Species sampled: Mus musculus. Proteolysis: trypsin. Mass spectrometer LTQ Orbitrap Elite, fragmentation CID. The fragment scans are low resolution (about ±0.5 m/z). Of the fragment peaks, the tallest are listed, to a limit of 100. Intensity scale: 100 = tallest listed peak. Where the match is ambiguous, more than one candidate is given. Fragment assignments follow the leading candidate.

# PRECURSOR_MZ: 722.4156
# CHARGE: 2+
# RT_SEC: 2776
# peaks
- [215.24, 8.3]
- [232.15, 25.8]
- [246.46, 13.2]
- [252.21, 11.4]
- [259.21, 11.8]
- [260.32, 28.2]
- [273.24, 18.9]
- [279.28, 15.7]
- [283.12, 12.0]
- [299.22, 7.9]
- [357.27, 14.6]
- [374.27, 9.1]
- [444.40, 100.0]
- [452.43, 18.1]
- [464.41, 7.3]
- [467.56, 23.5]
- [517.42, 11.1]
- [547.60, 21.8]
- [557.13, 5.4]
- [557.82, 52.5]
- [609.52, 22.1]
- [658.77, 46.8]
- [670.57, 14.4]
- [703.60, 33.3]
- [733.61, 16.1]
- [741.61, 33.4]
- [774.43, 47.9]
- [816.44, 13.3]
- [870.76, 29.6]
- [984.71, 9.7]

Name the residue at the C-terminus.
The residue is lysine (K).

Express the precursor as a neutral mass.
Using (m/z − 1.00728) × 2, the mass is 1442.817 Da.

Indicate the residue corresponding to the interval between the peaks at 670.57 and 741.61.
Gap of 71.04 observed, consistent with residue mass 71.04 for alanine (A).

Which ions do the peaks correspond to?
{"y2+ +LK": 260.32, "y4+ +PS": 444.40, "y6+ +II": 670.57, "y7+ +A": 741.61, "y10+ +SGV": 984.71, "y11++ +Q": 557.13, "b7+": 703.60, "b8+ +A": 774.43}

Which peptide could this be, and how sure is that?
AIM[Oxidation]QSGVAIIPSLK (confidence 99%)